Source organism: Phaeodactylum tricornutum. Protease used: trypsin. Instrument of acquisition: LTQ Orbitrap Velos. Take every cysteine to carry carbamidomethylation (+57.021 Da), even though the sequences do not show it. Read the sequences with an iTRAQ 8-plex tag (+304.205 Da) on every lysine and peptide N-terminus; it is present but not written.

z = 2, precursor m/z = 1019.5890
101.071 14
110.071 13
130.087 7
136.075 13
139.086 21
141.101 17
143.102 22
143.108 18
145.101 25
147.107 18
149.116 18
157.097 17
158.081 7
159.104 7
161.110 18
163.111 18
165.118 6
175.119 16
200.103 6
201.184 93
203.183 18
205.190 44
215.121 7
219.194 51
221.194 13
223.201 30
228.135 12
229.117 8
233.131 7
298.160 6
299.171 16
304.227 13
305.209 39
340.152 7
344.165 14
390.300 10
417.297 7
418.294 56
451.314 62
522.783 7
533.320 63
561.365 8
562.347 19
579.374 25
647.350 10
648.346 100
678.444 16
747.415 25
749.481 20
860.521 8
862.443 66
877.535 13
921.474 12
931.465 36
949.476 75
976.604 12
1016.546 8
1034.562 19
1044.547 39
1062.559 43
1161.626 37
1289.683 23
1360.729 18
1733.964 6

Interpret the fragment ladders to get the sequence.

Precursor (2+) at m/z 1019.5890: neutral mass 2037.163 Da.

y ions, from the C-terminus, starting at water plus a proton (19.018):
y1 451.314: +432.296 = K(+304.21)
y2 579.374: +128.060 = Q
y3 678.444: +99.070 = V
y4 749.481: +71.037 = A
y5 877.535: +128.054 = Q
y6 976.604: +99.069 = V
The whole peptide (MH+) lies 1061.57 above the last y ion, matching a gap that this step does not resolve

In the b series, reading runs from the N-terminus and begins at a proton (1.007):
b1 418.294: +417.287 = L/I with the terminal +304.21
b2 533.320: +115.026 = D
b3 648.346: +115.026 = D
b4 747.415: +99.069 = V
b5 862.443: +115.028 = D
b6 949.476: +87.033 = S
b7 1062.559: +113.083 = L/I
b8 1161.626: +99.067 = V
b9 1289.683: +128.057 = Q
b10 1360.729: +71.046 = A
From the final b ion to the full peptide (MH+, water subtracted): 659.43 = a gap that this step does not resolve

This spectrum was matched to LDDVDSIVQAVQK, which has a computed mass of 2037.157 Da. Telling L from I takes more than these masses.

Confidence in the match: confident, 99%
Peak labels:
y(1)	451.314
y(2)	579.374
y(3)	678.444
y(4)	749.481
y(5)	877.535
y(6)	976.604
b(1)	418.294
b(2)	533.320
b(3)	648.346
b(4)	747.415
b(5)	862.443
b(6)	949.476
b(7)	1062.559
b(8)	1161.626
b(9)	1289.683
b(10)	1360.729
y(2)-H2O	561.365
y(2)-NH3	562.347
y(5)-NH3	860.521
b(6)-H2O	931.465
b(7)-H2O	1044.547
a(1)	390.300
a(6)	921.474
a(7)	1034.562
int(QA)	200.103
int(VQ)	228.135
int(VQA)	299.171
imm. Q	101.071
cleaved tag	305.209